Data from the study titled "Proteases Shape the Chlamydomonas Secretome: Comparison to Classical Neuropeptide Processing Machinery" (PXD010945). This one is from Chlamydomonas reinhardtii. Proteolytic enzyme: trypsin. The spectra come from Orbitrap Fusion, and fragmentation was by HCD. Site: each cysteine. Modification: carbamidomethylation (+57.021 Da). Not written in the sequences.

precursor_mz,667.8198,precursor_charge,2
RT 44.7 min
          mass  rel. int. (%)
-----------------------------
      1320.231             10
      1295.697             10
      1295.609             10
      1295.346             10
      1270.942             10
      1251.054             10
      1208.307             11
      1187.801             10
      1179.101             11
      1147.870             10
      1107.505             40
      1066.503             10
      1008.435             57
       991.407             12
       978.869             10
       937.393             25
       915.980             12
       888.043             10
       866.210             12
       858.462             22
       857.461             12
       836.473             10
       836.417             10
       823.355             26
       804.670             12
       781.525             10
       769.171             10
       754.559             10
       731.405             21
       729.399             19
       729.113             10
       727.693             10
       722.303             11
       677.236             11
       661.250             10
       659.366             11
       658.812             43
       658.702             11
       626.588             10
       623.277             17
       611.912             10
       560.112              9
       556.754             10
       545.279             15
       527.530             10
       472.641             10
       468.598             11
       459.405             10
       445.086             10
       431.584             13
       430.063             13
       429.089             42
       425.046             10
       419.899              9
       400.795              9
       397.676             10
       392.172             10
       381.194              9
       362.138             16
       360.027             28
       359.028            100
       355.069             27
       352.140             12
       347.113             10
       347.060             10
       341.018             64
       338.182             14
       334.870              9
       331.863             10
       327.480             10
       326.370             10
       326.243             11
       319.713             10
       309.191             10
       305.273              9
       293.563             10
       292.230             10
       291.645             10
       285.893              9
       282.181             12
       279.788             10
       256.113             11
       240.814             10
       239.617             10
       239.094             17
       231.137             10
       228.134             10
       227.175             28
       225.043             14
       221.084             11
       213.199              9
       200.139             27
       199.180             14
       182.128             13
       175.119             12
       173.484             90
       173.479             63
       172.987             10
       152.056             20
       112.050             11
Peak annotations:
m/z 175.119: y1 +R
m/z 392.172: y3 +CG
m/z 823.355: y7
m/z 937.393: y8 +N
m/z 1008.435: y9 +A
m/z 1107.505: y10 +V
m/z 228.134: b2 +QV
m/z 991.407: y9-17
m/z 309.191: b3-18
m/z 200.139: a2
m/z 658.812: precursor-18^2
Plausible peptides:
* QVVANCSALCGR (near certain)
Monoisotopic mass: 1333.6231 Da
Mass error: +1.5 ppm
Share of listed intensity explained: 17%
Protein: Serine hydroxymethyltransferase (CHLRE_09g411900v5, A8J4R9)
Protein positions: 336-347
Taxon: Chlamydomonas reinhardtii
Neutral mass: 1333.625 Da
Order not fixed by the main ion series: Q1-V2, C6-L9, C10-G11
Probable co-eluting peptide: VDM[+15.9949]IQAIQQNR (2+), giving b3 362.138, y4 545.279, y6 729.399, y7 857.461